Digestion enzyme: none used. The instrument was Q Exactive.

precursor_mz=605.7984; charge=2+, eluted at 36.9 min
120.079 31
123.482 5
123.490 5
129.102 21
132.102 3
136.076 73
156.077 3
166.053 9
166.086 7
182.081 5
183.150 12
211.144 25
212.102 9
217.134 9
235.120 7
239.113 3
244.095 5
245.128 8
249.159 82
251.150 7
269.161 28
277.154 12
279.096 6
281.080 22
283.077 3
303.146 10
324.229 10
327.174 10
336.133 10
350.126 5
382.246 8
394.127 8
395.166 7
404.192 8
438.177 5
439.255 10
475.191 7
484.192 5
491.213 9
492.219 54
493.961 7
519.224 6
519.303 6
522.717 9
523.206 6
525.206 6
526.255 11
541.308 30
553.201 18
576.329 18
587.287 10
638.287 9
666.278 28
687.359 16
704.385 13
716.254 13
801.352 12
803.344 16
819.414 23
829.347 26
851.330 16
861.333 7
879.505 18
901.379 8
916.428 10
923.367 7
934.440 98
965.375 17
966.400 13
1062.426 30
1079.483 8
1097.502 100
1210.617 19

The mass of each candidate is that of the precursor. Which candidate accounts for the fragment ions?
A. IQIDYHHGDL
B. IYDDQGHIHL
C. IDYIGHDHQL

Which one? B, IYDDQGHIHL.

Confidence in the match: 99%
Annotated peaks: 1097.502 = y9 | 934.440 = y8 | 249.159 = a2 | 136.076 = imm(Y) | 269.161 = y2 | 829.347 = b7 | 819.414 = y7 | 576.329 = y5 | 687.359 = y6-NH3 | 704.385 = y6 | 277.154 = b2 | 801.352 = a7 | 916.428 = y8-H2O | 394.127 = internal-YDD | 1079.483 = b9 | 382.246 = y3 | 251.150 = y2-H2O | 279.096 = internal-YD | 519.303 = y4 | 438.177 = internal-DQGH | 244.095 = internal-DQ | 132.102 = y1
Another precursor seems to contribute: FPNGGAM(ox)DTHF (2+, m/z 605.26): 166.086 = y1 | 245.128 = b2 | 303.146 = y2 | 404.192 = y3 | 851.330 = y8 | 965.375 = y9 | 1062.426 = y10